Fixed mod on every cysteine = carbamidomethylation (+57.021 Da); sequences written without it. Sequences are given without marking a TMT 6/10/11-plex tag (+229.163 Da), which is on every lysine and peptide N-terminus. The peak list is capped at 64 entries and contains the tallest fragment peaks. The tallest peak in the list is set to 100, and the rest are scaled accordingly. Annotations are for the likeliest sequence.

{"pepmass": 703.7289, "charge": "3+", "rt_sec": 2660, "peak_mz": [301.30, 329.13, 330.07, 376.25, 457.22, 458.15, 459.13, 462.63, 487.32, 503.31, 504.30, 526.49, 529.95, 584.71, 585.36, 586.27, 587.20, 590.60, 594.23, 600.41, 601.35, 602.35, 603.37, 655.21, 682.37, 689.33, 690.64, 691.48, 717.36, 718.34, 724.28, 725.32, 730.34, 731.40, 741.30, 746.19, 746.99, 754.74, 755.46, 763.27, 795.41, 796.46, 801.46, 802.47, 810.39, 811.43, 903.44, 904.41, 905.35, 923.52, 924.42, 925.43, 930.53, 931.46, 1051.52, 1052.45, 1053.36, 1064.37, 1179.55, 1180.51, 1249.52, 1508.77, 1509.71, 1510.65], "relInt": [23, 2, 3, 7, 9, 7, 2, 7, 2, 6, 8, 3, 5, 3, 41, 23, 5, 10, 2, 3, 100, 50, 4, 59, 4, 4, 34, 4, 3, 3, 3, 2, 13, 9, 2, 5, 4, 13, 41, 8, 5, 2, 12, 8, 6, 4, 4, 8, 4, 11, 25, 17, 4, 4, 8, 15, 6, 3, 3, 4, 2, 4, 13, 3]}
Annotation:
376.25  y1 +K
504.30  y2 +Q
601.35  y3 +P
301.30  y3^2
730.34  y4 +E
801.46  y5 +A
930.53  y6 +E
529.95  y7^2 +Q
457.22  b2 +QV
585.36  b3 +Q
682.37  b4 +P
810.39  b5 +Q
923.52  b6 +L
1051.52  b7 +Q
526.49  b7^2
1179.55  b8 +Q
590.60  b8^2
655.21  b9^2 +E
690.64  b10^2 +A
1508.77  b11 +E
754.74  b11^2
487.32  y2-NH3
602.35  y3 iso1
802.47  y5 iso1
811.43  b5 iso1
Candidate: QVQPQLQQEAEPQK
Reliability: confident, 99%
Other contenders: none close
Modified residues: only the fixed ones; Formula: C86[13C]8H155N23[15N]2O29; Share of listed intensity explained: 62%; Bonds covered: 12 of 13; Protein match: Cip1-interacting zinc finger protein (CIZ1, Q9ULV3); Position in protein: 360-373; Protein's organism: Homo sapiens; Measured neutral mass: 2108.165 Da; Stretches of unproven order: Q1-V2

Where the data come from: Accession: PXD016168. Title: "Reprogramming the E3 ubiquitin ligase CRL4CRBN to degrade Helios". The biological source of the sample is Homo sapiens. Sample details: run type: fraction series; strain: Jurkat; material: cells; health: T-cell acute lymphoblastic leukemia cell line; time: 4 hours; tmt channels: vehicle (DMSO) x3, ALV1 1 µM, ALV2 1 µM; fraction: 5. Proteins were proteolysed with trypsin. Measured on Orbitrap Fusion Lumos (CID). Fragment m/z values are accurate only to about 0.5.